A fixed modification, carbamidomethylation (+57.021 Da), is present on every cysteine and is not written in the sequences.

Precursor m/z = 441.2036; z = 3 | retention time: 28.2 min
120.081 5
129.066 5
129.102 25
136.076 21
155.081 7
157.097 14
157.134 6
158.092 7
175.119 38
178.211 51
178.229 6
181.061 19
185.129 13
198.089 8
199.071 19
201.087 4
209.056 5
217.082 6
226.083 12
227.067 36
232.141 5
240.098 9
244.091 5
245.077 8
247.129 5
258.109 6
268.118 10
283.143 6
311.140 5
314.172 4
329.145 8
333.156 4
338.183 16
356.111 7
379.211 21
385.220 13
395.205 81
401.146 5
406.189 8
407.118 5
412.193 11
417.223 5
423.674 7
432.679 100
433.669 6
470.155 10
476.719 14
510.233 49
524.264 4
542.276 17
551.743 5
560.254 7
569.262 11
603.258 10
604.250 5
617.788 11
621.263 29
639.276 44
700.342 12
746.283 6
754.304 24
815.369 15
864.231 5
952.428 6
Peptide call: SPGQHDGTYFGR
ID confidence: very high, 99%
Competing matches: n/a
Mods: none | Cleavages seen: 9 of 11 | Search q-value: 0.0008 | Neutral mass: 1320.589 Da
Peak assignments: y1 (175.119), y2 (232.141), y3 (379.211), y4 (542.276), y6 (700.342), y7 (815.369), y8 (952.428), y8^2+ (476.719), y10^2+ (569.262), y11^2+ (617.788), y11^3+ (412.193), y1-NH3 (158.092), y4-H2O (524.264), y10-H2O^2+ (560.254), b6-H2O (604.250), a2 (157.097), int(PGQ) (283.143), F immonium (120.081), Y immonium (136.076)

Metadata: Organism: Macaca mulatta. Experimental condition: material: depleted plasma; health: cortical injury of primary motor cortex; time: 14 days after injury (before second infusion). Proteins were subjected to digestion with trypsin. MS2 spectra: HCD, acquired on Orbitrap Fusion Lumos.